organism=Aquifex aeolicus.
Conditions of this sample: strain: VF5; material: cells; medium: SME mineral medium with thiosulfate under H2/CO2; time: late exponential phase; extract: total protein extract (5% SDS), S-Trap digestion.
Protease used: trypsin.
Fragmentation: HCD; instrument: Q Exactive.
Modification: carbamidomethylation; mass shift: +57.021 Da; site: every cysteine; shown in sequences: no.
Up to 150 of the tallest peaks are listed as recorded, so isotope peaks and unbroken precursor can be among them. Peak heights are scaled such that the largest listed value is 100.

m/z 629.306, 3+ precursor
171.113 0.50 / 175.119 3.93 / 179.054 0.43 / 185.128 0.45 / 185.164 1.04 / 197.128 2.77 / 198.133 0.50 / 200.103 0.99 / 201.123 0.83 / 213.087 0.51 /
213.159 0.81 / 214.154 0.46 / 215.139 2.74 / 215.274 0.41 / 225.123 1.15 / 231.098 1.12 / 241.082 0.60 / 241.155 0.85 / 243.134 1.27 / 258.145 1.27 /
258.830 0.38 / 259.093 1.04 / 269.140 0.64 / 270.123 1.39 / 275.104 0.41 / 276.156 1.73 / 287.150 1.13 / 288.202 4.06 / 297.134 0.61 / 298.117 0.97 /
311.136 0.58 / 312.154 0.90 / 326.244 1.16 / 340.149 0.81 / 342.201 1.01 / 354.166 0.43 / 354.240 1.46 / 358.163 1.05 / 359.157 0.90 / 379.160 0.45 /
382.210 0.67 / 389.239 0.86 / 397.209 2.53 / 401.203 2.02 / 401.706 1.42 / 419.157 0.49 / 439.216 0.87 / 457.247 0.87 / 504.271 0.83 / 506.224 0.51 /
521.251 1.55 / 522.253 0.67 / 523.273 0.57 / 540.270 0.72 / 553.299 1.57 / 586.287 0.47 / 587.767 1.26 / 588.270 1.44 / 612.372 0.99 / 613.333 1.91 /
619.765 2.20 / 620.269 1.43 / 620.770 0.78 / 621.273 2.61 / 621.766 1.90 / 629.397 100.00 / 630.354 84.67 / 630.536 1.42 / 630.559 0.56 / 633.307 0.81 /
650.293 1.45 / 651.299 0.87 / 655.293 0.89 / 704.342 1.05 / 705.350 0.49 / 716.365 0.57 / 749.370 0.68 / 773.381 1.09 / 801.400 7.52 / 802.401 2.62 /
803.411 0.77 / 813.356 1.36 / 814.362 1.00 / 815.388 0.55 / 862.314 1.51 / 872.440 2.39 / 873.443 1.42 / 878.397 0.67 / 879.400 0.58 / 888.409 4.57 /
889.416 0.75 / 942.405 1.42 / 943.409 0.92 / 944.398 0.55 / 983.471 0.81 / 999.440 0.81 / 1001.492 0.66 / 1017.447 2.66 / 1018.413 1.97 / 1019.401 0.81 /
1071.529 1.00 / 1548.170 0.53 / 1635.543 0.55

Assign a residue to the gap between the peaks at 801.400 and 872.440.
Subtraction gives 71.040, which matches the residue mass of alanine (A) (71.037).

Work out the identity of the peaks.
y2+ 276.156
y4+ 504.271
y5+ 633.307
y6+ 704.342
y7+ 801.400
y7++ 401.203
y8+ 872.440
y10+ 1071.529
b2+ 259.093
b3+ 358.163
b7+ 815.388
y2-H2O+ 258.145
y9-NH3+ 983.471
b2-H2O+ 241.082
b3-H2O+ 340.149
b4-H2O+ 439.216
b5-H2O+ 540.270
a2+ 231.098
int. TEQ 359.157
int. PAEV 397.209
int. PAEVEE 655.293
y7++ M+1 401.706
y6+ M+1 705.350
y7+ M+1 802.401
y7+ M+2 803.411
y8+ M+1 873.443

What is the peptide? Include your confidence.
1. EEVVTEQAQAPAEVEEK, high
Probable second peptide in the scan: QWEYEAM(+15.99)QR (2+, m/z 628.77): y1+ 175.119, y4+ 521.251, y5+ 650.293, y6+ 813.356, y7+ 942.405